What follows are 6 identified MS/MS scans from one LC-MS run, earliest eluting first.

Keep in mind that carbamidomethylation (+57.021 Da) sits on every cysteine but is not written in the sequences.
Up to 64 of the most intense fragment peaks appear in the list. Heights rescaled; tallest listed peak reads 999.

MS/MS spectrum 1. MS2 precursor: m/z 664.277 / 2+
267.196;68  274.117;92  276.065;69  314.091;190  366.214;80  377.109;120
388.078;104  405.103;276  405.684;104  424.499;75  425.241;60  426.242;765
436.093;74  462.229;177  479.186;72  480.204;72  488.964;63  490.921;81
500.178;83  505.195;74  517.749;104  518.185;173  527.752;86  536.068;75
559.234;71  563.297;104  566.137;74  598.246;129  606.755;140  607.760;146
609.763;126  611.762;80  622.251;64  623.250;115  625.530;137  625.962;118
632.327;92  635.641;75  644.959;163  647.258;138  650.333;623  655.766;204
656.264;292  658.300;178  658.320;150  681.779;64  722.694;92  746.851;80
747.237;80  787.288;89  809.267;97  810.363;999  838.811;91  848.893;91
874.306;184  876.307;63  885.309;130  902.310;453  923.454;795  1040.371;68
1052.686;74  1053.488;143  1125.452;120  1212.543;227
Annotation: [(276.065, "b2"), (377.109, "a3"), (405.103, "b3"), (405.684, "y7++"), (426.242, "y4"), (462.229, "y8++"), (500.178, "b8++"), (517.749, "y9-H2O++"), (518.185, "b4"), (563.297, "y5"), (598.246, "y10-NH3++"), (606.755, "y10++"), (632.327, "y6-H2O"), (650.333, "y6"), (655.766, "parent-NH3++"), (656.264, "parent-NH3++ isotope"), (747.237, "b6-H2O"), (810.363, "y7"), (902.310, "b7"), (923.454, "y8"), (1212.543, "y10")]
ID: DCEICSHPGPR 99%
Chemical formula: C52H82N18O19S2
Share of listed intensity explained: 58%
Observed mass: 1326.539 Da

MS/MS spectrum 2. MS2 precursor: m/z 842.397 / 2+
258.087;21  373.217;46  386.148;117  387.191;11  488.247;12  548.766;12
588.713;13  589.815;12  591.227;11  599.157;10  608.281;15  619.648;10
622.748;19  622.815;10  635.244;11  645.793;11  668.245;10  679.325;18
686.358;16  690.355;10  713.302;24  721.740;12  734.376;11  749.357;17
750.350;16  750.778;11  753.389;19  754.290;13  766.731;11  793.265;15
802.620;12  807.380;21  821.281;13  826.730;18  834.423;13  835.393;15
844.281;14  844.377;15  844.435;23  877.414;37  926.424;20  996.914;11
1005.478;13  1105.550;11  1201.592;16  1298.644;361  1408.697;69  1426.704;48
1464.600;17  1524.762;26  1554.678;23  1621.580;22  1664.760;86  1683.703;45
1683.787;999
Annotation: [(258.087, "b2"), (373.217, "y3"), (386.148, "b3"), (488.247, "y4"), (679.325, "b6"), (749.357, "y6"), (807.380, "b7"), (877.414, "y7"), (1005.478, "y8"), (1201.592, "y10"), (1298.644, "y11"), (1408.697, "y12-H2O"), (1426.704, "y12"), (1683.787, "parent")]
ID: CPQPPVQQNFDPTR 99%
Chemical formula: C72H110N22O23S
Share of listed intensity explained: 72%
Observed mass: 1682.779 Da

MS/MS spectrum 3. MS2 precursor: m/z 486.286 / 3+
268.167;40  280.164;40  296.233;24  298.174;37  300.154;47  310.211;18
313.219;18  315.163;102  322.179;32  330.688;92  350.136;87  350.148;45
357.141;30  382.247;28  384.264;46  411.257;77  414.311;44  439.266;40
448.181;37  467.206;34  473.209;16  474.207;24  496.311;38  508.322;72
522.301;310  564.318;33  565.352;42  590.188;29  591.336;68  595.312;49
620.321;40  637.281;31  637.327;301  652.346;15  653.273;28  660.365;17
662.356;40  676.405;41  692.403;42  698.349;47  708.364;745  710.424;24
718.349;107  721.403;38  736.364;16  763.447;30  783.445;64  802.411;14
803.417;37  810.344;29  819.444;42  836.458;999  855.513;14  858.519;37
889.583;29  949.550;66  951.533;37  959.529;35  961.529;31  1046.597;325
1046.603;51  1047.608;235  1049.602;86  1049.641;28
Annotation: [(280.164, "b3-H2O"), (298.174, "b3"), (310.211, "internal PVI"), (315.163, "internal KAD"), (350.136, "internal ADY"), (411.257, "b4"), (522.301, "y4"), (637.327, "y5"), (708.364, "y6"), (819.444, "y7-NH3"), (836.458, "y7"), (949.550, "y8"), (1046.597, "y9"), (1047.608, "y9 isotope")]
ID: TPVIPIKADYLAR 99%
Chemical formula: C68H113N17O18
Share of listed intensity explained: 64%
Observed mass: 1455.836 Da

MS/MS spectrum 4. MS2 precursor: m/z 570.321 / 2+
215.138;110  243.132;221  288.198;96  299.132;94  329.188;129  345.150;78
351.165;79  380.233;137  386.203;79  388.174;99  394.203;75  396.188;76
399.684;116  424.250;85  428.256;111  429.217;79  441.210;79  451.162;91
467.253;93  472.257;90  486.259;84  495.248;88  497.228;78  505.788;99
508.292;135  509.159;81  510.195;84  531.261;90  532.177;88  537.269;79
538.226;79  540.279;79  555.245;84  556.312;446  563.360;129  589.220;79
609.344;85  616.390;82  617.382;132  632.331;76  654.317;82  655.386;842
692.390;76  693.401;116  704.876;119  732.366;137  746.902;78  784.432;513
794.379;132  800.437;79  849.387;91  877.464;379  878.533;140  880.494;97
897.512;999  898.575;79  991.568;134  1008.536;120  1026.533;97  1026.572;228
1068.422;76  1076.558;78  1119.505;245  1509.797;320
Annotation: [(215.138, "a2"), (243.132, "b2"), (329.188, "y3"), (428.256, "y4"), (467.253, "b4-H2O"), (556.312, "y5"), (655.386, "y6"), (784.432, "y7"), (880.494, "y8-NH3"), (897.512, "y8"), (1008.536, "y9-H2O"), (1026.572, "y9")]
ID: LELEVQVGPR 99%
Chemical formula: C50H86N14O16
Share of listed intensity explained: 41%
Observed mass: 1138.627 Da

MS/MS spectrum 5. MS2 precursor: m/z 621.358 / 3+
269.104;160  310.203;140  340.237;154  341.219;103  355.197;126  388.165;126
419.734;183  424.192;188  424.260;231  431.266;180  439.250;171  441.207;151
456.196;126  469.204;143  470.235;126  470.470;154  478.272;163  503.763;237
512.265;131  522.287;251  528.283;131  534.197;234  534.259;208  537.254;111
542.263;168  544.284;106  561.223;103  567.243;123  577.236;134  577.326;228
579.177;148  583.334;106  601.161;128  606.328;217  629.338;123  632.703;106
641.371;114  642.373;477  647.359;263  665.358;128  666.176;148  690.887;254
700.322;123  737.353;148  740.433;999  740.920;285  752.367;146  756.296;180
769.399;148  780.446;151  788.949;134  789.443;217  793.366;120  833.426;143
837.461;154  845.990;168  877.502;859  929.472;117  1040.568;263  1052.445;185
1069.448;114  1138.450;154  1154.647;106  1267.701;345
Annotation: [(341.219, "internal LNI"), (439.250, "y7++"), (512.265, "y8-NH3++"), (528.283, "y4"), (577.326, "y9++"), (641.371, "y5"), (690.887, "y11++"), (740.433, "y6"), (780.446, "y13-NH3++"), (788.949, "y13++"), (877.502, "y7"), (1040.568, "y8"), (1267.701, "y10")]
ID: ATLPVLNIYHVLQQPR 99%
Chemical formula: C86H140N24O22
Share of listed intensity explained: 32%
Observed mass: 1861.052 Da

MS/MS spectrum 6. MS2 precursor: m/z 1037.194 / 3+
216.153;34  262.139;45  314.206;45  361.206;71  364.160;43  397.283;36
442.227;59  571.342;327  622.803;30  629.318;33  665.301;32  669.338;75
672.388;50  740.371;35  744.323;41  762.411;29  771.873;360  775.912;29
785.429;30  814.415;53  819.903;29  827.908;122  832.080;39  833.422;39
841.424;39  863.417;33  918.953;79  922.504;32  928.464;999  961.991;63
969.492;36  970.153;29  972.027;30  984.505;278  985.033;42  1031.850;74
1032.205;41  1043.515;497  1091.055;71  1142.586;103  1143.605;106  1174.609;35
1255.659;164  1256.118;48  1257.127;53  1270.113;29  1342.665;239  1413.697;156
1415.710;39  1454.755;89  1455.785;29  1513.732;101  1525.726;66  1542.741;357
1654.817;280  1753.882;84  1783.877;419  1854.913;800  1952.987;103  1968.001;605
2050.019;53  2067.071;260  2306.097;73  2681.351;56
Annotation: [(262.139, "y2"), (314.206, "b3"), (361.206, "y3"), (442.227, "internal AEIQ"), (571.342, "y5"), (672.388, "y6"), (771.873, "b14++"), (775.912, "y14-NH3++"), (814.415, "y7-H2O"), (819.903, "b15-NH3++"), (918.953, "b17-H2O++"), (984.505, "b18++"), (1043.515, "y9"), (1091.055, "b20++"), (1142.586, "y10"), (1174.609, "y21++"), (1255.659, "y11"), (1256.118, "y22++"), (1270.113, "b23++"), (1342.665, "b12"), (1413.697, "b13"), (1415.710, "b26-H2O++"), (1454.755, "y13"), (1525.726, "b14-NH3"), (1542.741, "b14"), (1783.877, "b16"), (1854.913, "b17"), (1968.001, "b18"), (2050.019, "b19-NH3"), (2067.071, "b19"), (2681.351, "y24")]
ID: TLVDGIYSHQEVAEIQALVNPCTPLVDK 99%
Chemical formula: C137H221N35O45S
Share of listed intensity explained: 66%
Observed mass: 3108.560 Da

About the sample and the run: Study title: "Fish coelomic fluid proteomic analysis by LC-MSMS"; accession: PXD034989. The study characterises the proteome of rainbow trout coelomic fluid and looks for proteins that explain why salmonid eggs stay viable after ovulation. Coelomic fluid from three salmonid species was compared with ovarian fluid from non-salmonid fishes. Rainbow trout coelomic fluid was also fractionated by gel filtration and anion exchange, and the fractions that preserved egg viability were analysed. Digestion: trypsin. Acquisition was done on timsTOF Pro.